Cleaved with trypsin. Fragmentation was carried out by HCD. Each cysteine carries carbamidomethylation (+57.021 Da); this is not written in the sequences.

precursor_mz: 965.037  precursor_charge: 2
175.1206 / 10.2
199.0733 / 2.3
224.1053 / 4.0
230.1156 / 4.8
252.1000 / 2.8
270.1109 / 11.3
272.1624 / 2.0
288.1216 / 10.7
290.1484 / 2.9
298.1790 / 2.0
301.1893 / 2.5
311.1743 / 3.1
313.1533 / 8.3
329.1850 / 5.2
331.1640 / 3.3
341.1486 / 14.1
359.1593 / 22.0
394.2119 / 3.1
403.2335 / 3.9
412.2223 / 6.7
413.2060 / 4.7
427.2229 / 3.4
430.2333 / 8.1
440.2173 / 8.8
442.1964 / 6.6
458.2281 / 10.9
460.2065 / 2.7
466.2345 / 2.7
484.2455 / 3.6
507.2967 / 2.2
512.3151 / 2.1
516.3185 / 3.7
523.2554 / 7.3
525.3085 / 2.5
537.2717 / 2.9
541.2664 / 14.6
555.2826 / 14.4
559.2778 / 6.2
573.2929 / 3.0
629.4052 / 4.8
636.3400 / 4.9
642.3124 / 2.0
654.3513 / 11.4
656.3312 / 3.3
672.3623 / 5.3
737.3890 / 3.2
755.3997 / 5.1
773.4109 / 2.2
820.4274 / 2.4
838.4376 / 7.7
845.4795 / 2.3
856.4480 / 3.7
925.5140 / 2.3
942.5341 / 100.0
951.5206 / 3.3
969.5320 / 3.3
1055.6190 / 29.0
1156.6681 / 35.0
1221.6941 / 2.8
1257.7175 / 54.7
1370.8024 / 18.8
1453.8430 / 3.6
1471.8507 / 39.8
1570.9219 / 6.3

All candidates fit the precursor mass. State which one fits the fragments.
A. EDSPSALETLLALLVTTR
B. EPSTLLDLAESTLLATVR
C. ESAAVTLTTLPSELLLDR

Option: C; peptide: ESAAVTLTTLPSELLLDR. The b and y ion matches total 1 for A, 1 for B and 19 for C.

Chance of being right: 0.99
Peak assignments: y1 175.12, b2-H2O 199.07, internal SAA 230.12, b3-H2O 270.11, internal AVT 272.16, b3 288.12, y2 290.15, internal LPS 298.18, internal SAAV 329.19, a4 331.16, b4-H2O 341.15, b4 359.16, y3 403.23, internal LPSE 427.22, a5 430.23, b5-H2O 440.22, b5 458.23, y4 516.32, b6-H2O 541.27, b6 559.28, y5 629.41, b7-H2O 654.35, b7 672.36, b8-H2O 755.40, b8 773.41, y7 845.48, b9-H2O 856.45, y8-NH3 925.51, y8 942.53, b10-H2O 969.53, y9 1055.62, y10 1156.67, y11 1257.72, y12 1370.80, y13-H2O 1453.84, y13 1471.85, y14 1570.92